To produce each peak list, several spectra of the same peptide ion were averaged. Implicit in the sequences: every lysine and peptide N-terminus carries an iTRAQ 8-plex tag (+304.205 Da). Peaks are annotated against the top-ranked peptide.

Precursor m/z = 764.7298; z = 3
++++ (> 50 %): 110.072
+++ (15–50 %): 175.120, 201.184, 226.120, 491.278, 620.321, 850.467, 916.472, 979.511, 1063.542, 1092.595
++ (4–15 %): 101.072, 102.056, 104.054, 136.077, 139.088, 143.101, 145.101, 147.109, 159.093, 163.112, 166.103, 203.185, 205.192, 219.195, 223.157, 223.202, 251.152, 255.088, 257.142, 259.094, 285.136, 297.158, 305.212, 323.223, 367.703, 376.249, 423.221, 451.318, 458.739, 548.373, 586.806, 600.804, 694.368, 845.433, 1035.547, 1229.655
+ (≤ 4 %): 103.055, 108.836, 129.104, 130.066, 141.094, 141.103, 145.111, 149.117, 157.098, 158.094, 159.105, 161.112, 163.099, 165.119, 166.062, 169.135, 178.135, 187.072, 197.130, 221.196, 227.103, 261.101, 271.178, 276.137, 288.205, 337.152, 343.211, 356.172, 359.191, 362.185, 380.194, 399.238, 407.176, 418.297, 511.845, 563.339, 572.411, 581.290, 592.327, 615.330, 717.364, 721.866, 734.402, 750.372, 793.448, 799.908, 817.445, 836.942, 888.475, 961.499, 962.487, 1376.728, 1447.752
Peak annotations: 175.120 [y1+ +R] | 288.205 [y2+ +I] | 563.339 [y4+ +FQ] | 694.368 [y5+ +M] | 793.448 [y6+ +V] | 850.467 [y7+ +G] | 979.511 [y8+ +E] | 1092.595 [y9+ +I] | 1229.655 [y10+ +H] | 615.330 [y10++] | 1376.728 [y11+ +F] | 1447.752 [y12+ +A] | 836.942 [y14++ +PQ] | 376.249 [b1+ +A] | 491.278 [b2+ +D] | 620.321 [b3+ +E] | 717.364 [b4+ +P] | 845.433 [b5+ +Q] | 916.472 [b6+ +A] | 1063.542 [b7+ +F] | 600.804 [b8++ +H] | 721.866 [b10++ +IE] | 750.372 [b11++ +G] | 799.908 [b12++ +V] | 158.094 [y1-NH3+] | 271.178 [y2-NH3+] | 399.238 [y3-NH3+] | 961.499 [y8-H2O+] | 962.487 [y8-NH3+] | 592.327 [a3+] | 817.445 [a5+] | 888.475 [a6+] | 1035.547 [a7+] | 129.104 [GV-CO internal] | 157.098 [GV internal] | 187.072 [EG internal] | 223.157 [HI-CO internal] | 226.120 [PQ internal] | 227.103 [EP internal] | 251.152 [HI internal] | 257.142 [FH-CO internal] | 276.137 [FQ internal] | 285.136 [FH internal] | 297.158 [PQA internal] | 356.172 [AFH internal] | 362.185 [HIE-H2O internal] | 380.194 [HIE internal] | 407.176 [MFQ internal] | 581.290 [PQAFH internal] | 101.072 [imm(Q)] | 102.056 [imm(E)] | 104.054 [imm(M)] | 110.072 [imm(H)] | 305.212 [cleaved tag]
Peptide call: ADEPQAFHIEGVMFQIR
Estimated probability: 99%
Runners-up: none found
PTMs: only the fixed ones
Theoretical neutral mass: 2291.1675 Da
Intensity explained: 70%
Bond coverage: 15 of 16
From protein: Cell division protein FtsP (ftsP, P26648)
Position in protein: 390-406
Organism: Escherichia coli

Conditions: Species: Escherichia coli. Which fragmentation method? HCD.